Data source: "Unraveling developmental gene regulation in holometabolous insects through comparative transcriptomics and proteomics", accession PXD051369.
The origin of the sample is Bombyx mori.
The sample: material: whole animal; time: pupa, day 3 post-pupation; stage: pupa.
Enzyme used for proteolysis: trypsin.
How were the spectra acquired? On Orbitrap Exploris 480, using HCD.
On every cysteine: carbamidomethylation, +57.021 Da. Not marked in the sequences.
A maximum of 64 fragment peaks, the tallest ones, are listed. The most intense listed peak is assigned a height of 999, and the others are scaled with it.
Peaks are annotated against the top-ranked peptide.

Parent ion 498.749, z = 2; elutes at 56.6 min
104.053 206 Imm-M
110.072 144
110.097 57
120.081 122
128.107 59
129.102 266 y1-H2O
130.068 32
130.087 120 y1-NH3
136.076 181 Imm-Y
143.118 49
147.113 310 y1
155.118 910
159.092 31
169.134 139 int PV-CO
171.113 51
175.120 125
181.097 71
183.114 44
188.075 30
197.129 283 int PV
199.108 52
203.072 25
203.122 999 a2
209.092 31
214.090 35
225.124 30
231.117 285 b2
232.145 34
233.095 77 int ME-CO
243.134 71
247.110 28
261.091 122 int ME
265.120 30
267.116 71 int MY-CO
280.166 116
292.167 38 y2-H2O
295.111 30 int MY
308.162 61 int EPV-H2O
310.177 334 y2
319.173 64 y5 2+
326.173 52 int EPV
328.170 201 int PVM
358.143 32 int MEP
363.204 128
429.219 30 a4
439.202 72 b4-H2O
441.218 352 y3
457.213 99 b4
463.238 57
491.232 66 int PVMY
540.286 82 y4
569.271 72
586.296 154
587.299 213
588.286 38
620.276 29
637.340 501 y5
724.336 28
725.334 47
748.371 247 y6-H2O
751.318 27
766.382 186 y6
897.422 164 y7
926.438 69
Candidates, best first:
- VMEPVMYK, 99%
PTMs: none; Chemical formula: C45H73N9O12S2; Theoretical neutral mass: 995.4820 Da; Observed mass: 995.483 Da; Order not fixed by the main ion series: none